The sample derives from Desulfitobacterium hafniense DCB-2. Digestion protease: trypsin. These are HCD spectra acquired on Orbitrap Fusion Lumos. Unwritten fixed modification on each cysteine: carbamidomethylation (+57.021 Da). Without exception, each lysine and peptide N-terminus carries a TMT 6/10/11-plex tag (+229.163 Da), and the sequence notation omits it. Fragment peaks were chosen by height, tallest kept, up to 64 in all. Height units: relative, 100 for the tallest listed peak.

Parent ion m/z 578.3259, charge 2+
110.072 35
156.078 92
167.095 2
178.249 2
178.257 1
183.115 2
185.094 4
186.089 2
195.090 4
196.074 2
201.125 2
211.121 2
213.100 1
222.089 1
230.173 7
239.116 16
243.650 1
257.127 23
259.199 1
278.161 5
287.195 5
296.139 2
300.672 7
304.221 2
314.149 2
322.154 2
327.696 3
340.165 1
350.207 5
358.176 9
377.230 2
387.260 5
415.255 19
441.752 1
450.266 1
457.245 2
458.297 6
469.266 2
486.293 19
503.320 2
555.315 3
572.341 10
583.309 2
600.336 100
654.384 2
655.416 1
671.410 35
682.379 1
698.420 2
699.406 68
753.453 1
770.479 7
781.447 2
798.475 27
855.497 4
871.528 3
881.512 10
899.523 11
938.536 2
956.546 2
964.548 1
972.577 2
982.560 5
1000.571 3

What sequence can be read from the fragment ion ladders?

The precursor m/z of 578.3259 at charge 2+ translates to a neutral mass of 1154.637 Da.

y ladder as read from the C-terminus, with water plus a proton (19.018) as the base:
y1 156.078: +137.060 = H
y2 257.127: +101.049 = T
y3 358.176: +101.049 = T
y4 457.245: +99.069 = V
Difference between MH+ and the last y ion: 698.40 = an open gap

The b series goes from the N-terminus, and its starting value is a proton (1.007):
b1 287.195: +286.188 = G with the terminal +229.16
b2 415.255: +128.060 = Q
b3 486.293: +71.038 = A
b4 600.336: +114.043 = N
b5 699.406: +99.070 = V
b6 798.475: +99.069 = V
b7 899.523: +101.048 = T
b8 1000.571: +101.048 = T
Going from the last b ion to the whole peptide (MH+ minus water): 137.06 = H

The matched peptide reads GQANVVTTH and has a calculated mass of 1154.625 Da.

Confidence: 0.99
Labelled peaks: 110.072 imm. H, 156.078 y1, 183.115 VT-H2O internal, 186.089 AN internal, 201.125 VT internal, 230.173 tag ion, 239.116 y2-H2O, 257.127 y2, 259.199 a1, 287.195 b1, 314.149 QAN internal, 340.165 y3-H2O, 358.176 y3, 387.260 a2, 415.255 b2, 457.245 y4, 458.297 a3, 469.266 b3-NH3, 486.293 b3, 572.341 a4, 583.309 b4-NH3, 600.336 b4, 671.410 a5, 682.379 b5-NH3, 699.406 b5, 770.479 a6, 781.447 b6-NH3, 798.475 b6, 871.528 a7, 881.512 b7-H2O, 899.523 b7, 972.577 a8, 982.560 b8-H2O, 1000.571 b8